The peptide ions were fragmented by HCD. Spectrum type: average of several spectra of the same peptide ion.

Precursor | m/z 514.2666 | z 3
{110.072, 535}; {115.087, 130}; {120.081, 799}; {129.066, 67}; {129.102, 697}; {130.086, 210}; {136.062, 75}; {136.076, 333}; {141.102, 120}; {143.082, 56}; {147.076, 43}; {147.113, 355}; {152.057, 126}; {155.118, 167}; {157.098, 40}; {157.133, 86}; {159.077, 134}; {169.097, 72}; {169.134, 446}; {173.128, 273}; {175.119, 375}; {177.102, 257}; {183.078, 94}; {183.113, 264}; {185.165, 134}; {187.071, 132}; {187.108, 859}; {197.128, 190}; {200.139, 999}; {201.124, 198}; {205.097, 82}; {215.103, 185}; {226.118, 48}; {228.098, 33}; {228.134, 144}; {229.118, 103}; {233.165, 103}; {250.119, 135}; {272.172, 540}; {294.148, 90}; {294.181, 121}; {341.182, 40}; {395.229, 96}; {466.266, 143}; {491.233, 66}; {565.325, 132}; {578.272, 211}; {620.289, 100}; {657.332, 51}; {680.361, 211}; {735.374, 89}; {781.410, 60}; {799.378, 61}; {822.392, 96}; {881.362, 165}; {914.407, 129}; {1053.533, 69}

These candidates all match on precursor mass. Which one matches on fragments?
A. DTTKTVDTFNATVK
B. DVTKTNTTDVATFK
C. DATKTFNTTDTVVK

B (DVTKTNTTDVATFK).

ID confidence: high, 99%
Marked peaks:
120.081 → Imm-F
129.102 → y1-H2O
130.086 → y1-NH3
147.113 → y1
187.108 → a2
215.103 → b2
294.181 → y2
395.229 → y3
466.266 → y4
680.361 → y6
781.410 → y7